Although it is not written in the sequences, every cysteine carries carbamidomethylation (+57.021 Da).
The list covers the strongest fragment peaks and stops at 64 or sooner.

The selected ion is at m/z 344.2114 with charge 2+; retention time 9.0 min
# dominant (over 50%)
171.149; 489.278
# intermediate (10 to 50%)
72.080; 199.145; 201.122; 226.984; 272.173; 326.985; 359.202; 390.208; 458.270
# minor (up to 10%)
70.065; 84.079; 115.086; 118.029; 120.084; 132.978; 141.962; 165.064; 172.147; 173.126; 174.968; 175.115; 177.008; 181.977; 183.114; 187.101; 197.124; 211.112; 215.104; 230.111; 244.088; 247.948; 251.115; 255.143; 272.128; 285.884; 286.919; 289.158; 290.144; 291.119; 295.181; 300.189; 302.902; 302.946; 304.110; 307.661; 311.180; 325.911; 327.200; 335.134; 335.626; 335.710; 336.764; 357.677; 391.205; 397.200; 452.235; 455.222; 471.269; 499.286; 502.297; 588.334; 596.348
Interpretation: VVVTGGR, toss-up
Fragment matches:
489.278	y5+
171.149	a2+
199.145	b2+
72.080	immonium V
390.208	y4+
201.122	internal-VT
289.158	y3+
471.269	y5-H2O+
183.114	internal-VT-H2O

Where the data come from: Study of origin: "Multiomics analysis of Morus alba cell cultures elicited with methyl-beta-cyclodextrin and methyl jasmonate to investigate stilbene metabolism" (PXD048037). Organism: Morus alba. Sample details: material: suspension culture cells; extract: total protein, phenol extraction, tryptic digest. The digestion used trypsin. Note that the data were acquired on 6550 iFunnel Q-TOF LC/MS with CID fragmentation.